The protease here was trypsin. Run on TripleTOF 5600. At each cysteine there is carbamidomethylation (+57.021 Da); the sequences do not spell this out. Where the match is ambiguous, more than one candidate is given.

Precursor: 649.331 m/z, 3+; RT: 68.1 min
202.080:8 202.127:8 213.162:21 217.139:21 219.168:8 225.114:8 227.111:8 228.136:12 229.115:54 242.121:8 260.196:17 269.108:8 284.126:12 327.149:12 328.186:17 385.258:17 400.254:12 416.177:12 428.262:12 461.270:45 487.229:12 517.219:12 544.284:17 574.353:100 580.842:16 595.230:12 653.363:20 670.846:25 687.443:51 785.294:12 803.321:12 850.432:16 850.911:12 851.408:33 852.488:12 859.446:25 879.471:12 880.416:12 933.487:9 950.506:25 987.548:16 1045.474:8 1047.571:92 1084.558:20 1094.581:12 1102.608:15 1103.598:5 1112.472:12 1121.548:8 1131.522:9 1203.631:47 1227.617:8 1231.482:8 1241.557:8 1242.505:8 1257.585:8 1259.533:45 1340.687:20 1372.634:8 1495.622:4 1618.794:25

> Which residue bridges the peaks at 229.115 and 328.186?
It works out to 99.071, which fits valine (V) (residue mass 99.068).

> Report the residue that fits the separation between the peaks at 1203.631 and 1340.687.
The step is 137.056; histidine (H) has residue mass 137.059 and matches it.

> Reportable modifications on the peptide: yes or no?
No modification to report.

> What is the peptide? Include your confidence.
* DLVFMHTDGNEIISNIK - 99%

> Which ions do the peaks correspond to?
| m/z | ion |
|---|---|
| 213.162 | int LV |
| 228.136 | int NI |
| 229.115 | b(2) |
| 260.196 | y(2) |
| 269.108 | int MH |
| 328.186 | b(3) |
| 416.177 | int FMH |
| 461.270 | y(4) |
| 574.353 | y(5) |
| 670.846 | y(12)++ |
| 687.443 | y(6) |
| 850.432 | y(15)-H2O++ |
| 850.911 | y(15)-NH3++ |
| 859.446 | y(15)++ |
| 987.548 | y(9) |
| 1084.558 | y(10)-H2O |
| 1112.472 | b(10)-H2O |
| 1203.631 | y(11) |
| 1242.505 | b(11)-NH3 |
| 1259.533 | b(11) |
| 1340.687 | y(12) |
| 1372.634 | b(12) |
| 1618.794 | y(14) |

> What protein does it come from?
EMAP like 2 (LOC110507482, A0A8K9VGP4), residues 615 to 631; number of other genes with the same peptide: 1.